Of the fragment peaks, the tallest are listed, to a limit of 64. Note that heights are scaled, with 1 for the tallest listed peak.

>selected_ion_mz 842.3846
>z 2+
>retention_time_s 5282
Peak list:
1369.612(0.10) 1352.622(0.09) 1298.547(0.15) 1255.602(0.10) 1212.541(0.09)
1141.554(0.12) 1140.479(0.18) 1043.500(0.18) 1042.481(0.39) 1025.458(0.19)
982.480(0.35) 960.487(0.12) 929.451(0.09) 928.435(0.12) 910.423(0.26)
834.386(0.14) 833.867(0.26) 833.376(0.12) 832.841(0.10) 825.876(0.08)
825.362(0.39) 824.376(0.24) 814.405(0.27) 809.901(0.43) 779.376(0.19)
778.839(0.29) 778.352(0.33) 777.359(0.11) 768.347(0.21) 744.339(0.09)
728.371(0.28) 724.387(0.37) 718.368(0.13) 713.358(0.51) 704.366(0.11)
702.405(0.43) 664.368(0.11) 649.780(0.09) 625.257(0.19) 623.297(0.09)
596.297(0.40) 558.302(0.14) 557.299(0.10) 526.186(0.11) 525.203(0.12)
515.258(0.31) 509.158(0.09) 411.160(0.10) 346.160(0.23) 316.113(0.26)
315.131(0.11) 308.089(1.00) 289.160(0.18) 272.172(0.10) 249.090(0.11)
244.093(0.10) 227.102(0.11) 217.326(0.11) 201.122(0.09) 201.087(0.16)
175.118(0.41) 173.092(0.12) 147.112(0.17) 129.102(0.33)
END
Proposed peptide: QDANNVNNTPTPENR, probability 99%
Mods: none
Molecular formula: C66H106N24O28
Calculated monoisotopic mass: 1682.7608 Da
Precursor mass error: -3.7 ppm
Matched intensity: 34%
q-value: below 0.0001
Protein: Mannosyltransferase (alg9, A0A8M3AZY9)
Species: Danio rerio
Observed mass: 1682.755 Da
Stretches of unproven order: P10-T11, P12-E13
Explained peaks:
ion	m/z
y1	175.118
b2	244.093
y2	289.160
b3	315.131
b4-H2O	411.160
y4	515.258
b5-H2O	525.203
b5-NH3	526.186
b6-NH3	625.257
y6	713.358
y14^2+	778.352
y7	814.405
parent-H2O^2+	833.376
parent-NH3^2+	833.867
y8-H2O	910.423
y8	928.435
y9-NH3	1025.458
y9	1042.481
y10	1141.554
y11	1255.602
y12-NH3	1352.622

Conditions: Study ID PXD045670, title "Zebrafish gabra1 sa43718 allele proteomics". The sample was taken from Danio rerio. Sample details: material: whole brain homogenate. Proteins were proteolysed with trypsin. For these measurements the instrument was Q Exactive.